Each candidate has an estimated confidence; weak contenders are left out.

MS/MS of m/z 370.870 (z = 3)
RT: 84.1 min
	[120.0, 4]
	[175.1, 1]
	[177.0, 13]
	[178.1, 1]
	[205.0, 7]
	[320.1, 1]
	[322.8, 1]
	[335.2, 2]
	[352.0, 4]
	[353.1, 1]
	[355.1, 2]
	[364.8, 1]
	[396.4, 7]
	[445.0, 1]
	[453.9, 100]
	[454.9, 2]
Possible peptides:
* GFDFIDRIK, probability 0.90
Intensity explained: 91% | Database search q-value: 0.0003 | From protein: Peroxidase (KIW84_057374, A0A9D4X3I2) | Position in protein: 98-106 | Protein's organism: Pisum sativum | Observed mass: 1109.588 Da | Order not fixed by the main ion series: F4-K9
Interpreted peaks:
| m/z | ion |
|---|---|
| 120.0 | imm F |
| 177.0 | a2 |
| 205.0 | b2 |
| 352.0 | y8+++ |
| 396.4 | y6++ |
| 453.9 | y7++ |

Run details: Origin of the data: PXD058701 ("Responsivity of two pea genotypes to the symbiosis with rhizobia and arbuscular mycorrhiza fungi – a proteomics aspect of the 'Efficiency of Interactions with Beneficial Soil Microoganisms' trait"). The sample is from Lathyrus oleraceus. Recorded for this sample: strain: k-3358 (low responsive); material: root; treatment: non-inoculated control; time: 4 weeks growth; medium: non-sterile soil. Peptides were produced with trypsin as the protease. The measurements used LTQ Orbitrap as the mass spectrometer and CID for fragmentation. The fragment scans are low resolution (about ±0.5 m/z).